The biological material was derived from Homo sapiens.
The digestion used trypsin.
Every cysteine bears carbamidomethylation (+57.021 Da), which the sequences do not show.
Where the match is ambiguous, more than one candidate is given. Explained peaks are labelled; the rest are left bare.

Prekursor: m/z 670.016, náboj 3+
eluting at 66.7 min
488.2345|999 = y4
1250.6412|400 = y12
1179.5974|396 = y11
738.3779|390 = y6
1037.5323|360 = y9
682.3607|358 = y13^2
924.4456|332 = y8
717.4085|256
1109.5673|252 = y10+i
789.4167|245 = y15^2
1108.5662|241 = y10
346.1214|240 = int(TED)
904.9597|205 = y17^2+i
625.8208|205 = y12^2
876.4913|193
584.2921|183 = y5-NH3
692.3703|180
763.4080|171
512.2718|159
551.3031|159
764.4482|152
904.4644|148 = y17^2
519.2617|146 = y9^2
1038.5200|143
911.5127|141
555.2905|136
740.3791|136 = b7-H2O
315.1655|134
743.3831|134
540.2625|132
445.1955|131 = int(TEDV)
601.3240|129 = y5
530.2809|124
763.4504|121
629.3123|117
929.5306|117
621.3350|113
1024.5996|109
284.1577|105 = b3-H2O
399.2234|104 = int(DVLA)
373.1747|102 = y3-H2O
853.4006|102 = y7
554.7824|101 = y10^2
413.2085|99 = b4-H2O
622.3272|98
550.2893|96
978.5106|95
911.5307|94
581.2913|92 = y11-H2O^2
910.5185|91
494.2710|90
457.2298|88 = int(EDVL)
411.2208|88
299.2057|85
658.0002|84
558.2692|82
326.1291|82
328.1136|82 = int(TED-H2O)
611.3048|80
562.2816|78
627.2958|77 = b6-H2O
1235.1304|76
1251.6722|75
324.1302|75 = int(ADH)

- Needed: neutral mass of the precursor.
  In daltons, 2007.026, from (m/z − 1.00728) × 3.

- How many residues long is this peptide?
  19 amino acid residues.

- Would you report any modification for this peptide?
  No reportable modification.

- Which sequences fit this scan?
    SLTEDVLAAALADHLPEDK, 99%

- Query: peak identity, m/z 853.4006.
  The annotation at m/z 853.4006 is y7, which stands for the last 7 residues (DHLPEDK), charge 1+.

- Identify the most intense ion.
  The peak at m/z 488.2345 is the ion y4, which here means the last 4 residues (PEDK), charge 1+.

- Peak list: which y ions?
  y4, y5, y6, y7, y8, y9, y10, y11, y12, y13, y15 and y17.